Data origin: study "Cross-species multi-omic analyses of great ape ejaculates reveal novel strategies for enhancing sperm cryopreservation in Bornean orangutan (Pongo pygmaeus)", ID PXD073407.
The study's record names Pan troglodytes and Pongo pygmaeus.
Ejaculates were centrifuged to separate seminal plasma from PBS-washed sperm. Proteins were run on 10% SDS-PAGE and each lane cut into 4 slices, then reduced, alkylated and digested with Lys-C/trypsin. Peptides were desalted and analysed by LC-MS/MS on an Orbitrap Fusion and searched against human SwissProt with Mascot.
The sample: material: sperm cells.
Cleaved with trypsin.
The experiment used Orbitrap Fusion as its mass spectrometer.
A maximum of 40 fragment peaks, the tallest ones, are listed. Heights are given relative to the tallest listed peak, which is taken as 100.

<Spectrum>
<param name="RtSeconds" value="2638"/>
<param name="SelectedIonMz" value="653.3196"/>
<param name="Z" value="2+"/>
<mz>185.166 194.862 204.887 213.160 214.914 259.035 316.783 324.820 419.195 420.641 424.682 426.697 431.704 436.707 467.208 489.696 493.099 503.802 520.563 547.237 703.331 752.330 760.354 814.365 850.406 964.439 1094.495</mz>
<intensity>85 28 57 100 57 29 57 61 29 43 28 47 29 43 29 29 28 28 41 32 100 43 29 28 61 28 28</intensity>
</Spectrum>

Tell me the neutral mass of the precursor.
Computed: 1304.625 Da. Method: (m/z − 1.00728) × 2.

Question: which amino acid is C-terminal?
It is arginine (R).

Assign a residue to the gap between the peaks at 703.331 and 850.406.
The spacing comes out at 147.075. That corresponds to phenylalanine (F), residue mass 147.068.

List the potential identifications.
LVENFGVQEDR
Probability correct: 99%

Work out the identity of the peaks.
419.195 y3, 547.237 y4, 703.331 y6, 850.406 y7, 964.439 y8, 213.160 b2, 185.166 a2